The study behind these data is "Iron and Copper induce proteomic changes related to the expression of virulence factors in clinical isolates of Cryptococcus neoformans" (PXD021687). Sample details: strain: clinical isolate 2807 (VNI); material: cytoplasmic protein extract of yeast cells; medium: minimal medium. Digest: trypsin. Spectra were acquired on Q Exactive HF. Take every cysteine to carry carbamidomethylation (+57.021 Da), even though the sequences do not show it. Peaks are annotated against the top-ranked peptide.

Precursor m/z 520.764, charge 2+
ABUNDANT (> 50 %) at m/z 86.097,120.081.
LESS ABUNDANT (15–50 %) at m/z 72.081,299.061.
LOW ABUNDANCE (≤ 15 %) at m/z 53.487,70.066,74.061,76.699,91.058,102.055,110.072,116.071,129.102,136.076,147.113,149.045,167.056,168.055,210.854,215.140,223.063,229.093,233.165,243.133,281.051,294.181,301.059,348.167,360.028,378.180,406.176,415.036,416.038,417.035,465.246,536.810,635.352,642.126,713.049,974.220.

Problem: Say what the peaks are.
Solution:
86.10: imm. L/I
120.08: imm. F
635.35: y6
406.18: b3
129.10: y1-18
465.25: y4
294.18: y2
378.18: a3
147.11: y1
229.09: internal GGN

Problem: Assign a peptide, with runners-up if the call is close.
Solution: (-17.03)-QFFIGGNFK, probability 99%